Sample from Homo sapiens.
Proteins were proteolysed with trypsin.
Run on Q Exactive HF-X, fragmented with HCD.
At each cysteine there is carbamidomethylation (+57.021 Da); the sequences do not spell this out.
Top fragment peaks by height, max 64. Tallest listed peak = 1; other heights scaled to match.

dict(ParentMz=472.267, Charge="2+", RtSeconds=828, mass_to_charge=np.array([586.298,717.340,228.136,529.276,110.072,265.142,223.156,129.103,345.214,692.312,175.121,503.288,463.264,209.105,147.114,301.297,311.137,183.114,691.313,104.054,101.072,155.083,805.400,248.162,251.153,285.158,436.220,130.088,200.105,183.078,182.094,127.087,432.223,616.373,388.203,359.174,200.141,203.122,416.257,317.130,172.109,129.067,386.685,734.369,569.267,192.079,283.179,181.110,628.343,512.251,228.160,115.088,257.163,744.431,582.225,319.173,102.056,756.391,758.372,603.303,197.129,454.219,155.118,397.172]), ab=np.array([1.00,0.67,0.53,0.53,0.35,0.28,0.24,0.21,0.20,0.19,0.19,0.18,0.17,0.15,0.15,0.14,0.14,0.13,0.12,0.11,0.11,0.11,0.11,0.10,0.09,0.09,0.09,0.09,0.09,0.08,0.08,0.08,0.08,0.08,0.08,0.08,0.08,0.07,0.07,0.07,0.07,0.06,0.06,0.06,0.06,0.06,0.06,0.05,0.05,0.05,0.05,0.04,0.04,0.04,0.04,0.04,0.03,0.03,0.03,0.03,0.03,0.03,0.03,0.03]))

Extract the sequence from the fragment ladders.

The uncharged mass of the precursor at m/z 472.267 (2+) is 942.519 Da.

Reading from the C-terminal end, the y series starts at water plus a proton (19.018):
y1 147.114: +128.096 = K
y2 248.162: +101.048 = T
y3 345.214: +97.052 = P
y4 416.257: +71.043 = A
y5 503.288: +87.031 = S
y6 616.373: +113.085 = L/I
y7 744.431: +128.058 = Q
Beyond the last y ion, up to the whole peptide (MH+): 199.10 = a gap that may be A + Q (this step gives no order)

Combined: (199.10 Da)QLSAPTK. These steps give only the mass of each gap. Each L may be isoleucine.

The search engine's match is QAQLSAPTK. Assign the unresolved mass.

QA accounts for the 199.10 gap (calc. 199.096).
Whole peptide: calculated 942.513 Da, measured 942.519.

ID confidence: firm
Annotation:
a(1): 101.072
y(1)-H2O: 129.103
y(1)-NH3: 130.088
y(1): 147.114
a(2): 172.109
b(2)-H2O: 182.094
b(2)-NH3: 183.078
b(2): 200.105
y(2): 248.162
b(3)-NH3: 311.137
y(3): 345.214
y(4): 416.257
prec-H2O(2+): 463.264
y(5): 503.288
y(6): 616.373
y(7): 744.431